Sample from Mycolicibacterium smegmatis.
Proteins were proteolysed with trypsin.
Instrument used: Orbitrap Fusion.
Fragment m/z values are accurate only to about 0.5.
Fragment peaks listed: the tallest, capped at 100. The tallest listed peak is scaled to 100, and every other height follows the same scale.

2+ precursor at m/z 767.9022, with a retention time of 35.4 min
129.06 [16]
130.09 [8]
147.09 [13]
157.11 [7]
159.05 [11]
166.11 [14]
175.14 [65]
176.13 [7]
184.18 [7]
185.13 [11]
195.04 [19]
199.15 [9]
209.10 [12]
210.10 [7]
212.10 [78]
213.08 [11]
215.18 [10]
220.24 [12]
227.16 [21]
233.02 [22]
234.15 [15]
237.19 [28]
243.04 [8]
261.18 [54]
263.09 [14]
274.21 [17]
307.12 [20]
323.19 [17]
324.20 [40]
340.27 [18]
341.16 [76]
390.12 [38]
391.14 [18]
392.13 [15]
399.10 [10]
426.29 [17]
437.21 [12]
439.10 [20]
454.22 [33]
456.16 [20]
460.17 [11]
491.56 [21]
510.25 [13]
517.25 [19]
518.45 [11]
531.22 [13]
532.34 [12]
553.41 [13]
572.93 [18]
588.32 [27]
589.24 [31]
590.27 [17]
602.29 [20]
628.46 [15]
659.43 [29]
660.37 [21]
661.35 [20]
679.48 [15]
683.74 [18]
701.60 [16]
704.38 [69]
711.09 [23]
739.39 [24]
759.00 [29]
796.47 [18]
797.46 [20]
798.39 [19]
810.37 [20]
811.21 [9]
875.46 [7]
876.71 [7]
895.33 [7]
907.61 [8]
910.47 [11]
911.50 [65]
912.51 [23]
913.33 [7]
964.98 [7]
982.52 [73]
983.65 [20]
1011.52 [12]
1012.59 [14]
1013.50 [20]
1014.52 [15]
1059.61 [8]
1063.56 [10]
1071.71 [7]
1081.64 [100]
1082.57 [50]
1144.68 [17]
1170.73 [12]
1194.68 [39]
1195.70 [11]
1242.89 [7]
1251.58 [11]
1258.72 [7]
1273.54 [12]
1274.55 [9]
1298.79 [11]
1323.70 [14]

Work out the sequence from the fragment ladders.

Precursor m/z = 767.9022, charge = 2+, neutral mass = 1533.790 Da.

Here is the y series, read from the C-terminus and starting from water plus a proton (19.018):
y1 175.14: +156.12 = R
y? 531.22: +356.08 = an unresolved gap
y? 602.29: +71.07 = A
y? 739.39: +137.10 = H
y? 810.37: +70.98 = A
y? 911.50: +101.13 = T
y? 982.52: +71.02 = A
y? 1081.64: +99.12 = V
y? 1194.68: +113.04 = L/I
y? 1323.70: +129.02 = E
The gap from the last y ion to the whole peptide (MH+) is 211.10, which corresponds to a gap that fits N + P (order open)

From a start of one proton (1.007), the b ions read from the N-terminal end:
b2 212.10: +211.09 = a gap that fits N + P (order open)
b3 341.16: +129.06 = E
b4 454.22: +113.06 = L/I
b5 553.41: +99.19 = V
b? 796.47: +243.06 = a gap that fits D + K/Q, or E + N, or G + W, or R + S (order open)

Together the steps give [211.09 Da]ELVATAHA[356.08 Da]R, with each open stretch written as its mass. Each L may be isoleucine.

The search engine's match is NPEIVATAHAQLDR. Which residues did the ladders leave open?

211.09 = NP (calculated 211.096)
356.08 = QLD (calculated 356.170)
Its calculated mass is 1533.790 Da, and the precursor gives 1533.790.

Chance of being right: 99%
Annotation: 157.11 is y(1)-H2O; 175.14 is y(1); 184.18 is a(2); 195.04 is b(2)-NH3; 212.10 is b(2); 323.19 is b(3)-H2O; 324.20 is b(3)-NH3; 341.16 is b(3); 426.29 is a(4); 437.21 is b(4)-NH3; 454.22 is b(4); 531.22 is y(4); 553.41 is b(5); 602.29 is y(5); 711.09 is y(13)++; 739.39 is y(6); 759.00 is parent-H2O++; 796.47 is b(8); 810.37 is y(7); 811.21 is y(7) isotope; 911.50 is y(8); 912.51 is y(8) isotope; 982.52 is y(9); 983.65 is y(9) isotope; 1063.56 is y(10)-H2O; 1081.64 is y(10); 1082.57 is y(10) isotope; 1194.68 is y(11); 1195.70 is y(11) isotope; 1323.70 is y(12)